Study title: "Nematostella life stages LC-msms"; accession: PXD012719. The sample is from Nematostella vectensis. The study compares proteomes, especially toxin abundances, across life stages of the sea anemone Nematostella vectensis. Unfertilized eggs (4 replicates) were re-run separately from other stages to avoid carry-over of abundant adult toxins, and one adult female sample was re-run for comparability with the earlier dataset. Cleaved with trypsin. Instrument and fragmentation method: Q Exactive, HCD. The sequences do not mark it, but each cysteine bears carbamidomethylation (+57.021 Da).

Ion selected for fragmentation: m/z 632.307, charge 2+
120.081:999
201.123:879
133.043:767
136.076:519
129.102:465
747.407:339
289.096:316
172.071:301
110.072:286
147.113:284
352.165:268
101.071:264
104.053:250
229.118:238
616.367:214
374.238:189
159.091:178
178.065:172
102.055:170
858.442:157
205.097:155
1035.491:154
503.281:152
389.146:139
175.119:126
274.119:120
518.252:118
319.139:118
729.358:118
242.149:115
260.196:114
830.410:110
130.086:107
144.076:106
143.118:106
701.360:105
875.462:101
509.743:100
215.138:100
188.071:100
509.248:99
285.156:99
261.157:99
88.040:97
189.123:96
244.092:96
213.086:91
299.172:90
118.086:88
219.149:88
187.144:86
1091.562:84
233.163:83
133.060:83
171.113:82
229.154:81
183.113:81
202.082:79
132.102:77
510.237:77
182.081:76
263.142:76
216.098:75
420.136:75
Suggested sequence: DLCQMIENIK - 99%
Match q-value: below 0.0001; Organism: Nematostella vectensis; Neutral mass: 1262.599 Da; Residues whose order the peaks leave open: D1-L2
Peak annotations:
120.081:999 ?
201.123:879 a2
133.043:767 Imm-C(cam)
136.076:519 ?
129.102:465 y1-H2O
747.407:339 y6
289.096:316 ?
172.071:301 ?
110.072:286 ?
147.113:284 y1
352.165:268 ?
101.071:264 Imm-Q
104.053:250 Imm-M
229.118:238 b2
616.367:214 y5
374.238:189 y3
159.091:178 ?
178.065:172 ?
102.055:170 Imm-E
858.442:157 y7-NH3
205.097:155 ?
1035.491:154 y8
503.281:152 y4
389.146:139 b3
175.119:126 ?
274.119:120 ?
518.252:118 y8²⁺
319.139:118 ?
729.358:118 ?
242.149:115 ?
260.196:114 y2
830.410:110 ?
130.086:107 y1-NH3
144.076:106 ?
143.118:106 ?
701.360:105 ?
875.462:101 y7
509.743:100 y8-NH3²⁺
215.138:100 ?
188.071:100 ?
509.248:99 y8-H2O²⁺
285.156:99 ?
261.157:99 ?
88.040:97 a1
189.123:96 ?
244.092:96 ?
213.086:91 ?
299.172:90 ?
118.086:88 ?
219.149:88 ?
187.144:86 ?
1091.562:84 ?
233.163:83 ?
133.060:83 ?
171.113:82 ?
229.154:81 ?
183.113:81 ?
202.082:79 ?
132.102:77 ?
510.237:77 ?
182.081:76 ?
263.142:76 ?
216.098:75 ?
420.136:75 internal-CQM